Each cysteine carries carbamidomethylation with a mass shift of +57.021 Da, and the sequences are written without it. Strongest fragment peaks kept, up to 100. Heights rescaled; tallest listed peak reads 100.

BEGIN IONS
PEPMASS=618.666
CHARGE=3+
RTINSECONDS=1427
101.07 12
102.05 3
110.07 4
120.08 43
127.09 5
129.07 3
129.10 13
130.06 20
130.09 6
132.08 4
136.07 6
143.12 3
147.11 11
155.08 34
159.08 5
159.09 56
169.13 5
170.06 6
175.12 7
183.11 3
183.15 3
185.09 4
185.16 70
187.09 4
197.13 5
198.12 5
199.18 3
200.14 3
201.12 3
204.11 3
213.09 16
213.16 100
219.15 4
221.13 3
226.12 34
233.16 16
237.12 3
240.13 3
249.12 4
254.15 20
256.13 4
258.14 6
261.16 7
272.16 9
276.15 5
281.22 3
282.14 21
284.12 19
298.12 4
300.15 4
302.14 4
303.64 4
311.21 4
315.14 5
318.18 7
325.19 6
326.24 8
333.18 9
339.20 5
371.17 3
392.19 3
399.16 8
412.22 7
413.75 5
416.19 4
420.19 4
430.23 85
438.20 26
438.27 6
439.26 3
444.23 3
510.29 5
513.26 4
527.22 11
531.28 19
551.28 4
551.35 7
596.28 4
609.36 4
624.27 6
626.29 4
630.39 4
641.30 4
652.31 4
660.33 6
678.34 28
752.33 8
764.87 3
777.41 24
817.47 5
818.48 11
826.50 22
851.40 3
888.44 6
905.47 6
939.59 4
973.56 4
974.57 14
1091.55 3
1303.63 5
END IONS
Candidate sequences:
- VLLPGAPDWQVFTPGEK (99%)
Modifications: none
Molecular formula: C88H132N20O24
Calculated mass: 1852.9723 Da
Cleavages seen: 12 of 16
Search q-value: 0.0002
Order not fixed by the main ion series: V1-L2, P4-A6, P7-D8
Peak assignments:
- 213.16: b2
- 430.23: y4
- 185.16: a2
- 159.09: Imm-W
- 120.08: Imm-F
- 155.08: int. PG
- 226.12: int. PGA
- 678.34: y6
- 438.20: int. PGAPD
- 777.41: y7
- 284.12: int. APD
- 531.28: y5
- 213.09: int. PD
- 129.10: y1-H2O
- 101.07: Imm-Q
- 527.22: int. PDWQ
- 147.11: y1
- 333.18: y3
- 399.16: int. PDW
- 326.24: b3
- 412.22: y4-H2O
- 551.35: b6
- 130.09: y1-NH3
- 624.27: int. PGAPDW
- 888.44: y8-NH3
- 660.33: y6-H2O
- 258.14: y2-H2O
- 905.47: y8
- 315.14: int. WQ
- 127.09: int. PG-CO
- 276.15: y2
- 1303.63: y11
- 339.20: int. LPGA
- 513.26: y5-H2O
- 626.29: int. PDWQV
- 256.13: int. TPG
- 185.09: int. PD-CO
- 249.12: int. FT
- 652.31: y11++
- 221.13: int. FT-CO
- 1091.55: y9
- 129.07: int. GA
- 102.05: Imm-E
- 764.87: y14++
- 444.23: y8-H2O++

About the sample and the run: Digestion of the proteins employed trypsin. Spectra from Q Exactive HF, fragmentation method HCD.